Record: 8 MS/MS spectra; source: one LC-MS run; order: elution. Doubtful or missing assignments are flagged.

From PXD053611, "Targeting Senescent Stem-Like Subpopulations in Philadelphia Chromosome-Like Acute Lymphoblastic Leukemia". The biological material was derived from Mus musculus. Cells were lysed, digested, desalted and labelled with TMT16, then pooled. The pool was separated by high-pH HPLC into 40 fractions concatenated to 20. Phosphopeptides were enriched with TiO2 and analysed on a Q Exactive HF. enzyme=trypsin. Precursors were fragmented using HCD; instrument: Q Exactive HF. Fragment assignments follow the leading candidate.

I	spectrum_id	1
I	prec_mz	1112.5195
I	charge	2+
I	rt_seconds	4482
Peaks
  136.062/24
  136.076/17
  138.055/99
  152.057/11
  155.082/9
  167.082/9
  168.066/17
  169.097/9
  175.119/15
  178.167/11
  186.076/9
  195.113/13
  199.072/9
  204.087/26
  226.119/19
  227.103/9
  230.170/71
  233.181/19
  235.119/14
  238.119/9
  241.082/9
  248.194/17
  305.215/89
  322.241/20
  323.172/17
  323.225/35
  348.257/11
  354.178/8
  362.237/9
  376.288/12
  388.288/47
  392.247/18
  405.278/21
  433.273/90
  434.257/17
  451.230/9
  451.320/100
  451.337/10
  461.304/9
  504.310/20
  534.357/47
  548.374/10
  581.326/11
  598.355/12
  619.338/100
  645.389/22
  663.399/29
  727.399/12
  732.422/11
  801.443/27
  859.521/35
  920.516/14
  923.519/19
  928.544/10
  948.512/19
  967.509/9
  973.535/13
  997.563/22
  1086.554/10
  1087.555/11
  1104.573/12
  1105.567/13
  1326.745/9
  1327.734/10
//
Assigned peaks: y1+ +K[+304.2071] = 451.320; y2+ +M[+15.9949] = 598.355; y3+ +E = 727.399; y5+ +PV = 923.519; b1+ +[+304.2071]-Q = 433.273; b2+ +A = 504.310; b3+ +D = 619.338; b4+ +L = 732.422; y2-CH4SO+ = 534.357; y2-NH3+ = 581.326; y3-CH4SO+ = 663.399; y5-CH4SO+ = 859.521; b5-H3PO4+ = 801.443; b6-H3PO4+ = 948.512; a1+ = 405.278; cleaved tag = 305.215
ID: [+304.2071]-QADLS[+79.9663]FSS[+79.9663]PVEM[+15.9949]K[+304.2071] selected as M+1 (prob. 0.70); [+304.2071]-QADLSFS[+79.9663]S[+79.9663]PVEM[+15.9949]K[+304.2071] selected as M+1 (prob. 0.15); [+304.2071]-QADLS[+79.9663]FS[+79.9663]SPVEM[+15.9949]K[+304.2071] selected as M+1 (prob. 0.10)
Positional isomers that this scan does not fully resolve.
Observed mass: 2223.024 Da (M+1 peak)

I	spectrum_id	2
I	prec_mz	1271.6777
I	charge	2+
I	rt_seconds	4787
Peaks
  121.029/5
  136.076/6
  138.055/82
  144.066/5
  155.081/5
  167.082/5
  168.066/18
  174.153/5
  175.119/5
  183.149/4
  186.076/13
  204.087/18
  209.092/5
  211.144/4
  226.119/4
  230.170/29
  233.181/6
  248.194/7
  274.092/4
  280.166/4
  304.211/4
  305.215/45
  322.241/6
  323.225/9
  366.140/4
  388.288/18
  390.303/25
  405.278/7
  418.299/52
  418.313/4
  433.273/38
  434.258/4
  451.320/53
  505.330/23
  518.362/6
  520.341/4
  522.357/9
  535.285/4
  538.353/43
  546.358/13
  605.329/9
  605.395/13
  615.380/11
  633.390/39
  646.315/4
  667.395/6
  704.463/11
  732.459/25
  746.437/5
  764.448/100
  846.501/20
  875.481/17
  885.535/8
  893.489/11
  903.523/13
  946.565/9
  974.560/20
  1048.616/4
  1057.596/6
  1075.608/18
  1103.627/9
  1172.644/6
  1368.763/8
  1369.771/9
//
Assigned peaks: y1+ +K[+304.2071] = 451.320; y2+ +S = 538.353; y3+ +E = 667.395; y4+ +P = 764.448; y5+ +E = 893.489; y7+ +PI = 1103.627; b1+ +[+304.2071]-L = 418.299; b2+ +S = 505.330; b3+ +Q = 633.390; b4+ +V = 732.459; b5+ +N = 846.501; b6+ +G = 903.523; b7+ +A = 974.560; b8+ +T = 1075.608; y2-H2O+ = 520.341; y4-H2O+ = 746.437; y5-H2O+ = 875.481; y10-H3PO4+ = 1368.763; b3-H2O+ = 615.380; b8-H2O+ = 1057.596; a1+ = 390.303; a3+ = 605.395; a4+ = 704.463; a7+ = 946.565; internal-PI-CO = 183.149; internal-PI = 211.144; cleaved tag = 305.215; y10-H3PO4+ 13C = 1369.771
ID: [+304.2071]-LSQVNGATPVS[+79.9663]PIEPESK[+304.2071] selected as M+1 (prob. 0.98)
Chemical formula: C96[13C]14H184N23[15N]4O38P
Bonds covered: 14 of 17
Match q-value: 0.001
Observed mass: 2541.341 Da (M+1 peak)
Stretches of unproven order: P9-S11, P12-I13

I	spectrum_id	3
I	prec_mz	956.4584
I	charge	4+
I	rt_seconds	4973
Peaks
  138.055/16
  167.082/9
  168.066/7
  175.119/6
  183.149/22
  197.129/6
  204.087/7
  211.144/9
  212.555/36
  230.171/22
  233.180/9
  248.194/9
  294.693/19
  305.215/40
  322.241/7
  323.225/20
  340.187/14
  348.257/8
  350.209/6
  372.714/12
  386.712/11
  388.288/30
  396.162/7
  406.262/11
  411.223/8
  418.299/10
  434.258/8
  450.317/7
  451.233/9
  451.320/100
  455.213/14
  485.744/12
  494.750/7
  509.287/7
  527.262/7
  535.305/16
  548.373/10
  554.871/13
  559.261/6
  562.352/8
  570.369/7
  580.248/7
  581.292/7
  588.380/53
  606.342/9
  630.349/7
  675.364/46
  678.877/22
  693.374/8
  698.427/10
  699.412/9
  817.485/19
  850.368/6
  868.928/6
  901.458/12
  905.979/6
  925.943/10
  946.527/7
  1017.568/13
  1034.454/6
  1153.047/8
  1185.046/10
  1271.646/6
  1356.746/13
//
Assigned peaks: y1+ +K[+304.2071] = 451.320; y2+ +H = 588.380; y2++ = 294.693; y4+ +TQ = 817.485; y5+ +E = 946.527; y6+ +A = 1017.568; y6++ = 509.287; y8++ +LE = 630.349; y9+ +P = 1356.746; y9++ = 678.877; b1+ +[+304.2071]-T = 406.262; b2+ +E = 535.305; b3+ +A = 606.342; y2-H2O+ = 570.369; y3-H2O+ = 698.427; y3-NH3+ = 699.412; y3-NH3++ = 350.209; b4-H3PO4+ = 675.364; b6-H3PO4+ = 901.458; internal-PL-CO = 183.149; internal-PL = 211.144; internal-PLE = 340.187; internal-HGSN = 396.162; internal-PLEA = 411.223; internal-IEDP = 455.213; internal-PSHGSN = 580.248; cleaved tag = 305.215
ID: [+304.2071]-TEAS[+79.9663]PESMLSPSHGSNLIEDPLEAETQHK[+304.2071] (prob. 0.90)
Chemical formula: C147[13C]14H259N38[15N]4O60PS
Bonds covered: 10 of 28
Observed mass: 3821.804 Da
Stretches of unproven order: S4-D20, L22-E23, T26-Q27

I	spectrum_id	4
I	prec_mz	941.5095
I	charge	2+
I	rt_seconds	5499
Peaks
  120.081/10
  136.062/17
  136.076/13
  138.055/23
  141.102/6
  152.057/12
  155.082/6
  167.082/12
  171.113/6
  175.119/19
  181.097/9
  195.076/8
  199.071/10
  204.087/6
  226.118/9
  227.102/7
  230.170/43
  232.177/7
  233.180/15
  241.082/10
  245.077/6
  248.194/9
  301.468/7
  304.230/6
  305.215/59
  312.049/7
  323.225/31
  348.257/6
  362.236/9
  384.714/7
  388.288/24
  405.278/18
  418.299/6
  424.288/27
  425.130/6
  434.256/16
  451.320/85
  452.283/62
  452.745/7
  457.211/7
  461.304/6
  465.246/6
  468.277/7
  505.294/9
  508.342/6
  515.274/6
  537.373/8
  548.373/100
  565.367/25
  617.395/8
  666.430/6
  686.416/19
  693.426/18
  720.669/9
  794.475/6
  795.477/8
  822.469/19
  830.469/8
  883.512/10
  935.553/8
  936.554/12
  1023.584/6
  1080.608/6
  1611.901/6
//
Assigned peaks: y1+ +K[+304.2071] = 451.320; y2+ +P = 548.373; b1+ +[+304.2071]-F = 452.283; b2+ +I = 565.367; b3+ +Q = 693.426; b4+ +E = 822.469; b5+ +L = 935.553; y3-H3PO4+ = 617.395; a1+ = 424.288; a2+ = 537.373; a4+ = 794.475; immonium F = 120.081; cleaved tag = 305.215; a4+ 13C = 795.477; b5+ 13C = 936.554
ID: [+304.2071]-FIQELSGSS[+79.9663]PK[+304.2071] selected as M+1 (prob. 0.70); [+304.2071]-FIQELS[+79.9663]GSSPK[+304.2071] selected as M+1 (prob. 0.10)
Positional isomers that this scan does not fully resolve.
Observed mass: 1881.004 Da (M+1 peak)

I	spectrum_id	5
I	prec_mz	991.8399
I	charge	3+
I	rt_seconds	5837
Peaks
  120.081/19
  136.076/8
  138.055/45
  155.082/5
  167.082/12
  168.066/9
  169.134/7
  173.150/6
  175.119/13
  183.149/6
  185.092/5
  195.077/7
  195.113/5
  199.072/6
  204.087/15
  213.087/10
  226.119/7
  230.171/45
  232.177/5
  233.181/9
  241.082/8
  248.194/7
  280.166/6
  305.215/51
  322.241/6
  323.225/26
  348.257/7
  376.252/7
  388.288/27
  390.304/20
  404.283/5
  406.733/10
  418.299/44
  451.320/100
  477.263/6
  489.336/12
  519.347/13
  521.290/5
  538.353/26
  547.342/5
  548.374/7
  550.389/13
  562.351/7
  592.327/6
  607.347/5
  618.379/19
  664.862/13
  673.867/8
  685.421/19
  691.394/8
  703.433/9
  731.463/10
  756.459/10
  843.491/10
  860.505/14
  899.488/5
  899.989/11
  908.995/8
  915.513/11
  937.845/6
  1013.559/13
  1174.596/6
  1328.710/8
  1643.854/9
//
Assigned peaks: y1+ +K[+304.2071] = 451.320; y2+ +S = 538.353; y3+ +F = 685.421; y4+ +A = 756.459; y5+ +S = 843.491; b1+ +[+304.2071]-L = 418.299; b2+ +A = 489.336; b3+ +E = 618.379; b4+ +L = 731.463; b5+ +E = 860.505; y7-CH4SO+ = 1013.559; b8-H3PO4++ = 607.347; b9-H3PO4+ = 1328.710; b9-H3PO4++ = 664.862; b13-H3PO4++ = 899.488; a1+ = 390.304; immonium F = 120.081; cleaved tag = 305.215; b13-H3PO4++ 13C = 899.989
ID: [+304.2071]-LAELEQRS[+79.9663]DQLLDM[+15.9949]SSAFSK[+304.2071] selected as M+1 (prob. 0.98)
Chemical formula: C112[13C]14H209N28[15N]4O45PS
Bonds covered: 10 of 19
Observed mass: 2972.498 Da (M+1 peak)
Stretches of unproven order: Q6-S15

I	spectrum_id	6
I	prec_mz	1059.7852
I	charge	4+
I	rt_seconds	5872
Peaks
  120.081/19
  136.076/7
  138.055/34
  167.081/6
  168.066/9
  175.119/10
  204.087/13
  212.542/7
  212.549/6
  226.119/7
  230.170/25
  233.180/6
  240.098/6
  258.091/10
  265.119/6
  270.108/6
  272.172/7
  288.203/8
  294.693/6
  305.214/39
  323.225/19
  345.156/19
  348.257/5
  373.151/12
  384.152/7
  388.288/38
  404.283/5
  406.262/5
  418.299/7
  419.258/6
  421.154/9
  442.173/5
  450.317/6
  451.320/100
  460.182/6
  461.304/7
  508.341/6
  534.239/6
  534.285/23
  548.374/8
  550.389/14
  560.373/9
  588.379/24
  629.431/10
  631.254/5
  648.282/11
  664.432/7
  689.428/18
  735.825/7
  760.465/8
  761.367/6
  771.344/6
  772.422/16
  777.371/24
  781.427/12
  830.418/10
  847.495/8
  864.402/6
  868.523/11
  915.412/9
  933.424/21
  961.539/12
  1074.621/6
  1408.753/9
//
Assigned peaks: y1+ +K[+304.2071] = 451.320; y2+ +H = 588.379; y2++ = 294.693; y3+ +T = 689.428; y4+ +A = 760.465; y5+ +S = 847.495; y6+ +N = 961.539; y7+ +L = 1074.621; b1+ +[+304.2071]-N = 419.258; b2+ +D = 534.285; b4+ +QD = 777.371; b5+ +S = 864.402; b9++ = 830.418; b6-H3PO4+ = 933.424; b9-H3PO4++ = 781.427; internal-PC[+57.0215]Y = 421.154; internal-PC[+57.0215]YL = 534.239; internal-PVK[+304.2071] = 629.431; immonium Y = 136.076; cleaved tag = 305.214
ID: [+304.2071]-NDQDSS[+79.9663]PVK[+304.2071]PC[+57.0215]YLN[+0.9840]ILENEQQLNSATHK[+304.2071] (prob. 0.30); [+304.2071]-NDQDSS[+79.9663]PVK[+304.2071]PC[+57.0215]YLNILEN[+0.9840]EQQLNSATHK[+304.2071] (prob. 0.30); [+304.2071]-NDQDSS[+79.9663]PVK[+304.2071]PC[+57.0215]YLNILENEQQLNSATHK[+304.2071] selected as M+1 (prob. 0.10); [+304.2071]-NDQDSS[+79.9663]PVK[+304.2071]PC[+57.0215]YLNILENEQ[+0.9840]QLNSATHK[+304.2071] (prob. 0.10)
Either deamidation, or the instrument picked a heavier isotope.
Observed mass: 4235.112 Da

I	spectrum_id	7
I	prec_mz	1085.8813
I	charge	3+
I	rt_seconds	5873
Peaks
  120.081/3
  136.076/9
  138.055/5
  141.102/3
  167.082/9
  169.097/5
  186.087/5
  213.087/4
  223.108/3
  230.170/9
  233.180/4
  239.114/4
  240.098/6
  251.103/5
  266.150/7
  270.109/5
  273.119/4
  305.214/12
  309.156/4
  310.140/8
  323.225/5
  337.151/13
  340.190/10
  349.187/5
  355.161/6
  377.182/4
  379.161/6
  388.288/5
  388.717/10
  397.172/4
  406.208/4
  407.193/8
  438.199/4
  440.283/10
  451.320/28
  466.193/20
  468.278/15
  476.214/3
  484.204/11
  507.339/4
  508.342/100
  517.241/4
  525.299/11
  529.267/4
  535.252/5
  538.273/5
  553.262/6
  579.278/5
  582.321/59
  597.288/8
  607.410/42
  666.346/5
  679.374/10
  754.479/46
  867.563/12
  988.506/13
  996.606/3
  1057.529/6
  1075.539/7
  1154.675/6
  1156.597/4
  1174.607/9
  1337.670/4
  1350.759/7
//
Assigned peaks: y1+ +K[+304.2071] = 451.320; y2+ +G = 508.342; y3+ +V = 607.410; y4+ +F = 754.479; y5+ +I = 867.563; y6+ +E = 996.606; y8+ +GT = 1154.675; b1+ +[+304.2071]-Y = 468.278; b2+ +G = 525.299; b3+ +G = 582.321; b4+ +P = 679.374; b7+ +PPD = 988.506; b8+ +S = 1075.539; b9+ +V = 1174.607; b10+ +Y = 1337.670; b8-H2O+ = 1057.529; b9-H2O+ = 1156.597; a1+ = 440.283; internal-GQ = 186.087; internal-PD = 213.087; internal-YS-CO = 223.108; internal-YS = 251.103; internal-SGQ = 273.119; internal-GGPP = 309.156; internal-PPD = 310.140; internal-GPPP = 349.187; internal-PPDS = 397.172; internal-PPPD = 407.193; immonium F = 120.081; immonium Y = 136.076; cleaved tag = 305.214
ID: [+304.2071]-YGGPPPDSVYSGQQPS[+79.9663]VGTEIFVGK[+304.2071] selected as M+1 (prob. 0.65); [+304.2071]-YGGPPPDSVYS[+79.9663]GQQPSVGTEIFVGK[+304.2071] selected as M+1 (prob. 0.25)
Positional isomers that this scan does not fully resolve.
Observed mass: 3254.622 Da (M+1 peak)

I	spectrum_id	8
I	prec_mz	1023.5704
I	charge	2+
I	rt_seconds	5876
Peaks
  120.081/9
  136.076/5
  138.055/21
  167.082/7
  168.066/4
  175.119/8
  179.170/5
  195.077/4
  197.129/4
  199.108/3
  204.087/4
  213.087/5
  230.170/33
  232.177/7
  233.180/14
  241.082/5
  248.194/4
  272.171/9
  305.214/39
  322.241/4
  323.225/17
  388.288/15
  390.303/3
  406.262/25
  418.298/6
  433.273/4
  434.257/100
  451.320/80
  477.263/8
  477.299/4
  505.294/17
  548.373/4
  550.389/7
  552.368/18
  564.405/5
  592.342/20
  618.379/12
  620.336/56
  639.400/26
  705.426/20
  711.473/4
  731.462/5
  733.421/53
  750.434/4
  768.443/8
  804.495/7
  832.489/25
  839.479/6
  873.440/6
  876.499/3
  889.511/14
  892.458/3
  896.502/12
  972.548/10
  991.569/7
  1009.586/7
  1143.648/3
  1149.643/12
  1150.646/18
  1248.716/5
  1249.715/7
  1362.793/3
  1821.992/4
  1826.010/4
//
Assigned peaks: y1+ +K[+304.2071] = 451.320; y2+ +T = 552.368; y3+ +S = 639.400; y4+ +E = 768.443; y5+ +A = 839.479; y6+ +G = 896.502; y7+ +L = 1009.586; y7++ = 505.294; b1+ +[+304.2071]-E = 434.257; b2+ +W = 620.336; b3+ +L = 733.421; b4+ +V = 832.489; b5+ +G = 889.511; y4-H2O+ = 750.434; y7-H2O+ = 991.569; y9-CH4SO+ = 1149.643; y10-CH4SO+ = 1248.716; b6-CH4SO+ = 972.548; a1+ = 406.262; a2+ = 592.342; a3+ = 705.426; a4+ = 804.495; cleaved tag = 305.214; y9-CH4SO+ 13C = 1150.646; y10-CH4SO+ 13C = 1249.715
ID: [+304.2071]-EWLVGM[+15.9949]LGAESTK[+304.2071] selected as M+1 (prob. 0.99)
Chemical formula: C79[13C]14H151N17[15N]4O27S
Bonds covered: 12 of 12
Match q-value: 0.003
Observed mass: 2045.126 Da (M+1 peak)
Stretches of unproven order: none